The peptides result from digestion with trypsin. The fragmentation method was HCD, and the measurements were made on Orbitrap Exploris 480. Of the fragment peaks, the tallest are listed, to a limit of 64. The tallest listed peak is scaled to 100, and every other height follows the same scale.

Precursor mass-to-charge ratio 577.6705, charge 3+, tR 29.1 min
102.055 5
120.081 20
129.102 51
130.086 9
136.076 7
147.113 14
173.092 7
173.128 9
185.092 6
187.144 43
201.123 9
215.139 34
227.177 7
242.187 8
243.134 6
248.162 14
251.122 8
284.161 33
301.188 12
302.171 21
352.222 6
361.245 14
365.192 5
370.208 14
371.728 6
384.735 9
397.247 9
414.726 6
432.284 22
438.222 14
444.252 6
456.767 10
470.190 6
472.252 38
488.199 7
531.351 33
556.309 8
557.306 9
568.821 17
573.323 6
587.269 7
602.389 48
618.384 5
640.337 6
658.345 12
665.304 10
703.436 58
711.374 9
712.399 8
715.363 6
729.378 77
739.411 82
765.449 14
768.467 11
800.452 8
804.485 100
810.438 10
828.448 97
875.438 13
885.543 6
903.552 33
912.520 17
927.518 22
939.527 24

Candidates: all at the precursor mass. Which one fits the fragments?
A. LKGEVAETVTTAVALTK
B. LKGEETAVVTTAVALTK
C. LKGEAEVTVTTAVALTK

B
Counting the matched b and y ions gives 14 for A, 17 for B and 14 for C.

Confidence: 99%
Fragment matches: 102.055 -> E immonium, 129.102 -> y1-H2O, 130.086 -> y1-NH3, 147.113 -> y1, 173.092 -> int. TA, 173.128 -> int. VT-CO, 187.144 -> int. LT-CO, 201.123 -> int. VT, 215.139 -> int. LT, 242.187 -> b2, 248.162 -> y2, 284.161 -> int. VTT-H2O, 302.171 -> int. VTT, 352.222 -> y7^2, 361.245 -> y3, 365.192 -> b7^2, 414.726 -> b8^2, 432.284 -> y4, 531.351 -> y5, 556.309 -> b11-H2O^2, 602.389 -> y6, 640.337 -> b6-H2O, 658.345 -> b6, 703.436 -> y7, 711.374 -> b7-H2O, 729.378 -> b7, 800.452 -> y16-H2O^2, 804.485 -> y8, 810.438 -> b8-H2O, 828.448 -> b8, 885.543 -> y9-H2O, 903.552 -> y9, 927.518 -> b9